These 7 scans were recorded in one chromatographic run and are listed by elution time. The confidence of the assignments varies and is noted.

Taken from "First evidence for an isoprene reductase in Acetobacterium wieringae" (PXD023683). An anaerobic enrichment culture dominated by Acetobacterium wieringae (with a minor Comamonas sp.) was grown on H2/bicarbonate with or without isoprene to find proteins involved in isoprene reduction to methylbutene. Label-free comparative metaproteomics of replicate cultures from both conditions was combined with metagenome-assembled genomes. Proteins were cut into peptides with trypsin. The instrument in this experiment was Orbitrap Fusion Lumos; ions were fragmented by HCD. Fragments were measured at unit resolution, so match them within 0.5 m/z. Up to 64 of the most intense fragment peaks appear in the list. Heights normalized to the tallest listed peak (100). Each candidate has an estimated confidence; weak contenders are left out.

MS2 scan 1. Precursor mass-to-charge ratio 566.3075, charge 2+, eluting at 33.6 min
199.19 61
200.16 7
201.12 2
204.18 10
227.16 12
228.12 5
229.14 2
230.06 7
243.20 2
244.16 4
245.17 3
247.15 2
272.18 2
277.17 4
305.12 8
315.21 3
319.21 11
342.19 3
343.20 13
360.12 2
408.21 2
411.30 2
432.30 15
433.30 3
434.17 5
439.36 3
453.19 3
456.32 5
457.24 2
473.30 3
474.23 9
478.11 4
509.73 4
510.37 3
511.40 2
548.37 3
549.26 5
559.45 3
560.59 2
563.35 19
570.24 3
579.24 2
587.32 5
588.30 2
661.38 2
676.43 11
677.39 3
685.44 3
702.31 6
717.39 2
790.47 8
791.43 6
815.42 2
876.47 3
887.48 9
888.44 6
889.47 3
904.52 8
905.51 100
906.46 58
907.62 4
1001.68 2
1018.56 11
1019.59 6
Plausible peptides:
  LIN[Deamidated]NIMLDGK (70%)
  LINN[Deamidated]IMLDGK (25%)
Precursor neutral mass: 1130.600 Da
Ion assignments for the first candidate:
199.19 61 a2
200.16 7 ?
201.12 2 ?
204.18 10 y2
227.16 12 b2
228.12 5 ?
229.14 2 ?
230.06 7 ?
243.20 2 ?
244.16 4 ?
245.17 3 ?
247.15 2 ?
272.18 2 ?
277.17 4 ?
305.12 8 ?
315.21 3 ?
319.21 11 y3
342.19 3 b3
343.20 13 ?
360.12 2 ?
408.21 2 ?
411.30 2 ?
432.30 15 y4
433.30 3 y4 iso1
434.17 5 ?
439.36 3 b4-NH3
453.19 3 ?
456.32 5 b4
457.24 2 ?
473.30 3 ?
474.23 9 ?
478.11 4 ?
509.73 4 ?
510.37 3 ?
511.40 2 ?
548.37 3 ?
549.26 5 ?
559.45 3 ?
560.59 2 ?
563.35 19 y5
570.24 3 ?
579.24 2 ?
587.32 5 ?
588.30 2 ?
661.38 2 ?
676.43 11 y6
677.39 3 y6 iso1
685.44 3 ?
702.31 6 ?
717.39 2 ?
790.47 8 y7
791.43 6 ?
815.42 2 ?
876.47 3 ?
887.48 9 y8-H2O
888.44 6 ?
889.47 3 ?
904.52 8 ?
905.51 100 y8
906.46 58 y8 iso1
907.62 4 ?
1001.68 2 ?
1018.56 11 y9
1019.59 6 y9 iso1

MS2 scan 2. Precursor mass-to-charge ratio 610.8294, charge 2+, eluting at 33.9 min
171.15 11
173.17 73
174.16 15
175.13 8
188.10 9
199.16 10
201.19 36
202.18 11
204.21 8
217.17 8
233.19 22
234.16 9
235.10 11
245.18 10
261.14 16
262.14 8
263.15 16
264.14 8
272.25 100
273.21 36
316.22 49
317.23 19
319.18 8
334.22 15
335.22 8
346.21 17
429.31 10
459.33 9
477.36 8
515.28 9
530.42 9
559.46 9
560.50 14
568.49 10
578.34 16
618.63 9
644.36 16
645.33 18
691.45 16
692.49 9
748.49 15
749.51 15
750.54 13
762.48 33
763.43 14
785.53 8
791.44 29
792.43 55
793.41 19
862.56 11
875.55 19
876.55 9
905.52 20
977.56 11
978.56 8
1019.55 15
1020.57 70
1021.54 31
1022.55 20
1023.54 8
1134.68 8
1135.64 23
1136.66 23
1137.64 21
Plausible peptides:
  TPFIAITGTN[Deamidated]GK (85%)
Calculated mass: 1219.6449 Da; Precursor neutral mass: 1219.644 Da
Ion assignments:
171.15 11 a2
173.17 73 ?
174.16 15 ?
175.13 8 ?
188.10 9 ?
199.16 10 b2
201.19 36 ?
202.18 11 ?
204.21 8 y2
217.17 8 ?
233.19 22 ?
234.16 9 ?
235.10 11 ?
245.18 10 ?
261.14 16 ?
262.14 8 ?
263.15 16 ?
264.14 8 ?
272.25 100 ?
273.21 36 ?
316.22 49 ?
317.23 19 ?
319.18 8 y3
334.22 15 ?
335.22 8 ?
346.21 17 b3
429.31 10 ?
459.33 9 b4
477.36 8 y5
515.28 9 ?
530.42 9 b5
559.46 9 ?
560.50 14 y11++
568.49 10 ?
578.34 16 y6
618.63 9 ?
644.36 16 ?
645.33 18 ?
691.45 16 y7
692.49 9 y7 iso1
748.49 15 ?
749.51 15 ?
750.54 13 ?
762.48 33 y8
763.43 14 y8 iso1
785.53 8 ?
791.44 29 ?
792.43 55 ?
793.41 19 ?
862.56 11 ?
875.55 19 y9
876.55 9 y9 iso1
905.52 20 ?
977.56 11 ?
978.56 8 ?
1019.55 15 ?
1020.57 70 ?
1021.54 31 ?
1022.55 20 ?
1023.54 8 ?
1134.68 8 ?
1135.64 23 ?
1136.66 23 ?
1137.64 21 ?

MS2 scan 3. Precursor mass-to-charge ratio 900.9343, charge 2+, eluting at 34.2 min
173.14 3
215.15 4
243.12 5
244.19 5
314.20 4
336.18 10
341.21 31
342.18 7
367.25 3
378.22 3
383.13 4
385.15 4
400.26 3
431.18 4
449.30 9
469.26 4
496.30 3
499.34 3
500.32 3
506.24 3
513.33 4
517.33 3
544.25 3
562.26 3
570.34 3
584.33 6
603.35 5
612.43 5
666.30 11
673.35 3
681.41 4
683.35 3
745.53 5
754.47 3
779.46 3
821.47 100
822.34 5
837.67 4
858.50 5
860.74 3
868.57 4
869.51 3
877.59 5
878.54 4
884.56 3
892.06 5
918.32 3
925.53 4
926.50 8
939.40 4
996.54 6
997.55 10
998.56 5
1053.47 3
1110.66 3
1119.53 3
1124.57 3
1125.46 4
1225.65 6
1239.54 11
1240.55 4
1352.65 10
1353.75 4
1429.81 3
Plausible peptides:
  LEEGFDIAGN[Deamidated]AVDGAPPK (95%)
Calculated mass: 1799.8578 Da; Precursor neutral mass: 1799.854 Da
Ion assignments:
173.14 3 ?
215.15 4 a2
243.12 5 b2
244.19 5 y2
314.20 4 ?
336.18 10 ?
341.21 31 y3
342.18 7 ?
367.25 3 ?
378.22 3 ?
383.13 4 ?
385.15 4 ?
400.26 3 ?
431.18 4 ?
449.30 9 ?
469.26 4 y5
496.30 3 ?
499.34 3 y11++
500.32 3 ?
506.24 3 ?
513.33 4 ?
517.33 3 ?
544.25 3 ?
562.26 3 ?
570.34 3 ?
584.33 6 y6
603.35 5 ?
612.43 5 ?
666.30 11 y7-NH3
673.35 3 b6-H2O
681.41 4 ?
683.35 3 y7
745.53 5 ?
754.47 3 y8
779.46 3 ?
821.47 100 ?
822.34 5 ?
837.67 4 ?
858.50 5 ?
860.74 3 ?
868.57 4 ?
869.51 3 ?
877.59 5 ?
878.54 4 ?
884.56 3 ?
892.06 5 precursor-H2O++
918.32 3 ?
925.53 4 ?
926.50 8 y10
939.40 4 ?
996.54 6 ?
997.55 10 y11
998.56 5 y11 iso1
1053.47 3 ?
1110.66 3 y12
1119.53 3 ?
1124.57 3 ?
1125.46 4 ?
1225.65 6 y13
1239.54 11 ?
1240.55 4 ?
1352.65 10 ?
1353.75 4 ?
1429.81 3 y15

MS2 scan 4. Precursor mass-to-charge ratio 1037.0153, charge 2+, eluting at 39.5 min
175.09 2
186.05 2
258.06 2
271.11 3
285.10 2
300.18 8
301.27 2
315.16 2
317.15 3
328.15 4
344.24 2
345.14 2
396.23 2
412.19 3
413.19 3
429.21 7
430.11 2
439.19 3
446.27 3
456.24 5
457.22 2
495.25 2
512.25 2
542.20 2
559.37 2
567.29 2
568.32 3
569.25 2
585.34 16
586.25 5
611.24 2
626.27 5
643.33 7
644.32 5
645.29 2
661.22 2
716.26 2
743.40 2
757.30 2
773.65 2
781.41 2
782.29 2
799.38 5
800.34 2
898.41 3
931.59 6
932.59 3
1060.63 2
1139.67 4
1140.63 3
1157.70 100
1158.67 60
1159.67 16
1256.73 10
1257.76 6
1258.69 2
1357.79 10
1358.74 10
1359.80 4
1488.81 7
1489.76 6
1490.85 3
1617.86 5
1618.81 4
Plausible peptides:
  [Carbamyl]-INGQEMTVPEGTTILEAAR (85%)
Calculated mass: 2072.0208 Da; Precursor neutral mass: 2072.016 Da
Ion assignments:
175.09 2 y1
186.05 2 ?
258.06 2 ?
271.11 3 b2
285.10 2 ?
300.18 8 a3 or y3-NH3
301.27 2 ?
315.16 2 ?
317.15 3 y3
328.15 4 b3
344.24 2 ?
345.14 2 ?
396.23 2 ?
412.19 3 ?
413.19 3 ?
429.21 7 y4-NH3
430.11 2 y4-NH3 iso1
439.19 3 b4-NH3
446.27 3 y4
456.24 5 b4
457.22 2 b4 iso1
495.25 2 ?
512.25 2 ?
542.20 2 ?
559.37 2 y5
567.29 2 b5-H2O
568.32 3 b5-NH3
569.25 2 ?
585.34 16 b5
586.25 5 b5 iso1
611.24 2 ?
626.27 5 ?
643.33 7 ?
644.32 5 ?
645.29 2 ?
661.22 2 ?
716.26 2 ?
743.40 2 ?
757.30 2 ?
773.65 2 ?
781.41 2 ?
782.29 2 ?
799.38 5 b7-H2O
800.34 2 ?
898.41 3 b8-H2O
931.59 6 y9
932.59 3 y9 iso1
1060.63 2 ?
1139.67 4 y11-H2O
1140.63 3 ?
1157.70 100 y11
1158.67 60 y11 iso1
1159.67 16 ?
1256.73 10 y12
1257.76 6 y12 iso1
1258.69 2 ?
1357.79 10 y13
1358.74 10 y13 iso1
1359.80 4 ?
1488.81 7 y14
1489.76 6 y14 iso1
1490.85 3 ?
1617.86 5 y15
1618.81 4 y15 iso1

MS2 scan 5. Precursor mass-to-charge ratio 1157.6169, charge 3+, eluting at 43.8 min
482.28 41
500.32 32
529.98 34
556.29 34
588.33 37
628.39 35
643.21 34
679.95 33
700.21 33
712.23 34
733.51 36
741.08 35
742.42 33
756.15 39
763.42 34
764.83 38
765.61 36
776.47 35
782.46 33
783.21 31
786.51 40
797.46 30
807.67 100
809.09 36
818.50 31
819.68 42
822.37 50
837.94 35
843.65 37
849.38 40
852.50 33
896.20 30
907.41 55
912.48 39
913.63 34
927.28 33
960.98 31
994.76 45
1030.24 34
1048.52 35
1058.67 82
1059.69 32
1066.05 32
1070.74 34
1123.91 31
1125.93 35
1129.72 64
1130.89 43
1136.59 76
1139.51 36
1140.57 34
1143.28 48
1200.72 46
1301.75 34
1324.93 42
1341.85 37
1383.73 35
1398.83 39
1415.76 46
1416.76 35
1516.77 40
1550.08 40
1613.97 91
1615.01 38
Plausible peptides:
  LGTEVVSSADN[Deamidated]TIAGLLGASPGASTAAPIM[Oxidation]LTVLQK (50%)
  LGTEVVSSADNTIAGLLGASPGASTAAPIM[Oxidation]LTVLQK at M+1 (35%)
Precursor neutral mass: 3469.829 Da
Ion assignments for the first candidate:
482.28 41 ?
500.32 32 b5
529.98 34 ?
556.29 34 ?
588.33 37 y5
628.39 35 ?
643.21 34 ?
679.95 33 ?
700.21 33 ?
712.23 34 ?
733.51 36 ?
741.08 35 ?
742.42 33 ?
756.15 39 ?
763.42 34 ?
764.83 38 ?
765.61 36 ?
776.47 35 ?
782.46 33 ?
783.21 31 ?
786.51 40 ?
797.46 30 ?
807.67 100 ?
809.09 36 ?
818.50 31 ?
819.68 42 ?
822.37 50 ?
837.94 35 ?
843.65 37 ?
849.38 40 ?
852.50 33 ?
896.20 30 ?
907.41 55 ?
912.48 39 ?
913.63 34 ?
927.28 33 ?
960.98 31 ?
994.76 45 ?
1030.24 34 ?
1048.52 35 ?
1058.67 82 y9
1059.69 32 y9 iso1
1066.05 32 ?
1070.74 34 ?
1123.91 31 ?
1125.93 35 ?
1129.72 64 y10
1130.89 43 y10 iso1
1136.59 76 ?
1139.51 36 ?
1140.57 34 ?
1143.28 48 ?
1200.72 46 y11
1301.75 34 y12
1324.93 42 ?
1341.85 37 ?
1383.73 35 ?
1398.83 39 ?
1415.76 46 ?
1416.76 35 ?
1516.77 40 y15
1550.08 40 ?
1613.97 91 y16
1615.01 38 y16 iso1

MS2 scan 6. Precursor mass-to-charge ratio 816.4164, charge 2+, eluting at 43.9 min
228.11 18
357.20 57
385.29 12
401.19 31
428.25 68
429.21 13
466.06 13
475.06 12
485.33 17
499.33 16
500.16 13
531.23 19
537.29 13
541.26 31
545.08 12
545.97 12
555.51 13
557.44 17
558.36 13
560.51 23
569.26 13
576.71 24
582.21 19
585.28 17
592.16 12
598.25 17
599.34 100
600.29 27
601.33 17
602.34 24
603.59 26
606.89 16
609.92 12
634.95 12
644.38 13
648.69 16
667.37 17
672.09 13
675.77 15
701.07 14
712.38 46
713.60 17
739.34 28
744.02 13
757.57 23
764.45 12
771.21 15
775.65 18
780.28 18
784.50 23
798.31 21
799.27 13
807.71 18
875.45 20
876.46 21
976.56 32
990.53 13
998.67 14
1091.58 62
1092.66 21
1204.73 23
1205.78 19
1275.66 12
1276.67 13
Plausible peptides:
  [Carbamyl]-LAEALDTYIPTPER (90%)
Calculated mass: 1630.8203 Da; Precursor neutral mass: 1630.818 Da
Ion assignments:
228.11 18 b2
357.20 57 b3
385.29 12 ?
401.19 31 y3
428.25 68 b4
429.21 13 b4 iso1
466.06 13 ?
475.06 12 ?
485.33 17 ?
499.33 16 ?
500.16 13 ?
531.23 19 ?
537.29 13 ?
541.26 31 b5
545.08 12 ?
545.97 12 ?
555.51 13 ?
557.44 17 ?
558.36 13 ?
560.51 23 ?
569.26 13 ?
576.71 24 ?
582.21 19 ?
585.28 17 ?
592.16 12 ?
598.25 17 ?
599.34 100 y5
600.29 27 y5 iso1
601.33 17 ?
602.34 24 ?
603.59 26 ?
606.89 16 ?
609.92 12 ?
634.95 12 ?
644.38 13 ?
648.69 16 ?
667.37 17 ?
672.09 13 ?
675.77 15 ?
701.07 14 ?
712.38 46 y6
713.60 17 ?
739.34 28 b7-H2O
744.02 13 ?
757.57 23 ?
764.45 12 ?
771.21 15 ?
775.65 18 ?
780.28 18 ?
784.50 23 ?
798.31 21 ?
799.27 13 ?
807.71 18 precursor-H2O++
875.45 20 y7
876.46 21 ?
976.56 32 y8
990.53 13 ?
998.67 14 ?
1091.58 62 y9
1092.66 21 y9 iso1
1204.73 23 y10
1205.78 19 y10 iso1
1275.66 12 y11
1276.67 13 ?

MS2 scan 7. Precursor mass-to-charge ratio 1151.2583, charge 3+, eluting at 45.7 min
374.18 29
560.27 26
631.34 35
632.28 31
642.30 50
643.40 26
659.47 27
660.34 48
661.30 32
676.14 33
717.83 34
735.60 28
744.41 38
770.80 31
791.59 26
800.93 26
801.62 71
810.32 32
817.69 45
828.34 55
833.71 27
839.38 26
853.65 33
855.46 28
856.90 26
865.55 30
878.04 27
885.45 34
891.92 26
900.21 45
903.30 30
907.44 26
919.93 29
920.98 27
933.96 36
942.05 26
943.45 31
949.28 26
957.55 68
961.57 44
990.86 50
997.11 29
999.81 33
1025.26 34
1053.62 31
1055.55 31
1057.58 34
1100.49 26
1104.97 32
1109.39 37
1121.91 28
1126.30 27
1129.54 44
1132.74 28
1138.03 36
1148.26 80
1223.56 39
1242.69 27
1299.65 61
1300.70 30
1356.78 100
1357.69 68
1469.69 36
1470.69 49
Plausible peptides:
  M[Oxidation]NPSTLPAPPLAEVYDVAVIGGGIN[Deamidated]GVGIAADAAGR at M+1 (90%)
Calculated mass: 3449.7501 Da; Precursor neutral mass: 3450.753 Da (M+1 peak)
Ion assignments:
374.18 29 y4
560.27 26 y6
631.34 35 y7
632.28 31 ?
642.30 50 ?
643.40 26 ?
659.47 27 ?
660.34 48 b6
661.30 32 ?
676.14 33 ?
717.83 34 ?
735.60 28 y17++
744.41 38 y8
770.80 31 ?
791.59 26 ?
800.93 26 ?
801.62 71 y9
810.32 32 ?
817.69 45 ?
828.34 55 b8
833.71 27 ?
839.38 26 ?
853.65 33 ?
855.46 28 ?
856.90 26 b16++
865.55 30 ?
878.04 27 ?
885.45 34 ?
891.92 26 ?
900.21 45 ?
903.30 30 ?
907.44 26 b9-H2O
919.93 29 ?
920.98 27 ?
933.96 36 ?
942.05 26 b18++
943.45 31 ?
949.28 26 ?
957.55 68 y11
961.57 44 ?
990.86 50 ?
997.11 29 ?
999.81 33 ?
1025.26 34 ?
1053.62 31 ?
1055.55 31 ?
1057.58 34 ?
1100.49 26 ?
1104.97 32 b22++
1109.39 37 ?
1121.91 28 ?
1126.30 27 ?
1129.54 44 ?
1132.74 28 ?
1138.03 36 ?
1148.26 80 ?
1223.56 39 ?
1242.69 27 y14
1299.65 61 y15
1300.70 30 y15 iso1
1356.78 100 y16
1357.69 68 y16 iso1
1469.69 36 y17
1470.69 49 ?